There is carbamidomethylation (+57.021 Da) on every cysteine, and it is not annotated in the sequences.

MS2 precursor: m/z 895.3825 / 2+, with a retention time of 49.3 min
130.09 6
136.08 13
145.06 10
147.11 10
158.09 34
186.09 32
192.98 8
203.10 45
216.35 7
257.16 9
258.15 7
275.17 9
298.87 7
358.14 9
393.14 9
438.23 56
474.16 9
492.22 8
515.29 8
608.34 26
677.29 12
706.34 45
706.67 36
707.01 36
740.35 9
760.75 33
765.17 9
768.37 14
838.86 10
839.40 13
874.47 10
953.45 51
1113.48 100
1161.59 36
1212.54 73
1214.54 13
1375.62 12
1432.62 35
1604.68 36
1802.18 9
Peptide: NAN[+0.9840]GGYVCNACGLYQK [99%]
PTMs: deamidation on N3 | Error: -3.1 ppm
Explained peaks:
147.11 y_1 +K
275.17 y_2 +Q
438.23 y_3 +Y
608.34 y_5 +GL
768.37 y_6 +C
839.40 y_7 +A
953.45 y_8 +N
1113.48 y_9 +C
1212.54 y_10 +V
1375.62 y_11 +Y
1432.62 y_12 +G
1604.68 y_14 +N[+0.9840]G
186.09 b_2 +NA
358.14 b_4 +N[+0.9840]G
677.29 b_7 +GYV
130.09 y_1-17
257.16 y_2-18
258.15 y_2-17
158.09 a_2
393.14 int(N[+0.9840]GGY)
136.08 imm(Y)

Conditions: Taxonomy: Homo sapiens. Experimental condition: strain: U2OS; treatment: hydroxyurea; time: 2 h; extract: His10-SUMO-2 conjugate purification (denaturing). Cleaved with trypsin. The method of fragmentation was HCD.